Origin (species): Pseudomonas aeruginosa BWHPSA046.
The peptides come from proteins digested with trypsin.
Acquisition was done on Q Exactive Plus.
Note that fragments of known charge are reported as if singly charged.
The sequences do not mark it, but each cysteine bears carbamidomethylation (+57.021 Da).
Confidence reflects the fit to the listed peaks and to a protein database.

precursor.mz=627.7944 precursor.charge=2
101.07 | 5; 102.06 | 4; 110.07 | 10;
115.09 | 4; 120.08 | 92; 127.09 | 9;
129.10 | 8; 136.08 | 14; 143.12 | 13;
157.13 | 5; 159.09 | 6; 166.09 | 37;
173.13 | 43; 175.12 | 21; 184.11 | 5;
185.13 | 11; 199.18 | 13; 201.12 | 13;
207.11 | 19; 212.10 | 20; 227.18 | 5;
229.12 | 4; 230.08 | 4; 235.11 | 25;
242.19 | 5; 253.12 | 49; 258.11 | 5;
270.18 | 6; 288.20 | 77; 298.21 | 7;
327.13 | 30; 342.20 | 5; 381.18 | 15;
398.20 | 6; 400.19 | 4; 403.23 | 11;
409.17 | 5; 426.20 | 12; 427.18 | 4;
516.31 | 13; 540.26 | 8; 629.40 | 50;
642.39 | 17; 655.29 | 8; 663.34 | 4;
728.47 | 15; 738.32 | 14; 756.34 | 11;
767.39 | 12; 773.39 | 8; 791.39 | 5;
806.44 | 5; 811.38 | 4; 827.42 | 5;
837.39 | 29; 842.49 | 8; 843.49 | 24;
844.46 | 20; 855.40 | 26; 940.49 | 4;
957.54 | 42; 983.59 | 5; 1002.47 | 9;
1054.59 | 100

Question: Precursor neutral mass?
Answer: In daltons, 1253.574, from (m/z − 1.00728) × 2.

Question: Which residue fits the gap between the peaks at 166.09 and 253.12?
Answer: Subtraction gives 87.03, which matches the residue mass of serine (S) (87.03).

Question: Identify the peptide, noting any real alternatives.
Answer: AAM[Oxidation]HLDTVFSF
Est. probability: 0.98

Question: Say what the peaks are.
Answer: 110.07: imm(H), 115.09: a2, 120.08: imm(F), 166.09: y1, 235.11: y2-H2O, 253.12: y2, 400.19: y3, 427.18: b4, 540.26: b5, 655.29: b6, 738.32: b7-H2O, 756.34: b7, 837.39: b8-H2O, 855.40: b8, 1002.47: b9

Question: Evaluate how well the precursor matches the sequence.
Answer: Referenced to the computed m/z of 627.7948, the error is -0.6 ppm.

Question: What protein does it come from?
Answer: Arginine deiminase (arcA, P13981), residues 275 to 285.

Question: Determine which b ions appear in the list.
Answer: b4, b5, b6, b7, b8 and b9.

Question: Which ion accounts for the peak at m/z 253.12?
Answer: m/z 253.12, ion y2, the last 2 residues (SF), charge 1+.